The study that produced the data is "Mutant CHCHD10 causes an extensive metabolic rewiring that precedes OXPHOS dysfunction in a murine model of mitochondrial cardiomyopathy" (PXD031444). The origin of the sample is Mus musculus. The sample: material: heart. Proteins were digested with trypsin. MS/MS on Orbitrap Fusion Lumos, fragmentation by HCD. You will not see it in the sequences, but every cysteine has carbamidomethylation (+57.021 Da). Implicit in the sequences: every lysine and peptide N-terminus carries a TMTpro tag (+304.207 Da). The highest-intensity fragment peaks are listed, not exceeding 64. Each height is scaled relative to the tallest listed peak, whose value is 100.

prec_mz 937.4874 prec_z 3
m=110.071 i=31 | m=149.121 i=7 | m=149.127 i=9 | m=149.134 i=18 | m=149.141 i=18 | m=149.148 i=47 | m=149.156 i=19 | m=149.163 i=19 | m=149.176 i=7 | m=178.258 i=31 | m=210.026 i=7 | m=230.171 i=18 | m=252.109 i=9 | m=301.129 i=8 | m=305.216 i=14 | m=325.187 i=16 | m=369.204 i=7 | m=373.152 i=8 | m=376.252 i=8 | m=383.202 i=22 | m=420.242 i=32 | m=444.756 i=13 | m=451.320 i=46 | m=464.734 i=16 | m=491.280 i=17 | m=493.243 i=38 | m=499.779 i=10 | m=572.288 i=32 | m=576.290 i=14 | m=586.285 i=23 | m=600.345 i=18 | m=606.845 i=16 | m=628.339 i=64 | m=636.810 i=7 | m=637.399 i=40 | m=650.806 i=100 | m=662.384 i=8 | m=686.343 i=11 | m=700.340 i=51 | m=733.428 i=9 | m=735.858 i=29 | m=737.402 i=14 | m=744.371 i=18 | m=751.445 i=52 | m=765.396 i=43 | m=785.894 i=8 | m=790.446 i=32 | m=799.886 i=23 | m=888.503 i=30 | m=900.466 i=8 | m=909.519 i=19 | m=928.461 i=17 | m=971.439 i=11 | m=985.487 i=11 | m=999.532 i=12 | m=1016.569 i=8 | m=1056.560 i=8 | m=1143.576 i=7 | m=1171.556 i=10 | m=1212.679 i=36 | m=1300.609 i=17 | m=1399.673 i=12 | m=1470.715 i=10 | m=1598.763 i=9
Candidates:
* DAHHYGWEVAQPVQHNWK	99%
Elemental formula: C117[13C]14H186N32[15N]4O33; Error: +2.5 ppm; Backbone bonds with an ion: 16 of 17; From protein: Thioredoxin reductase 2, mitochondrial (Txnrd2, Q9JLT4); Taxon: Mus musculus; Stretches of unproven order: P12-V13
Fragment annotation:
mz,ion
110.071,imm(H)
252.109,int HN
301.129,int HY
305.216,whole tag
325.187,int QPV
373.152,int GWE
383.202,b4++
420.242,b1+
444.756,y4++
451.320,y1+
464.734,b5++
491.280,b2+
493.243,b6++
576.290,int PVQHN
586.285,b7++
600.345,a3+
606.845,y7++
628.339,b3+
637.399,y2+
650.806,b8++
700.340,b9++
733.428,y3-H2O+
735.858,b10++
737.402,a4+
751.445,y3+
765.396,b4+
799.886,b11++
888.503,y4+
900.466,a5+
928.461,b5+
985.487,b6+
999.532,y5-NH3+
1016.569,y5+
1171.556,b7+
1212.679,y7+
1300.609,b8+
1399.673,b9+
1470.715,b10+
1598.763,b11+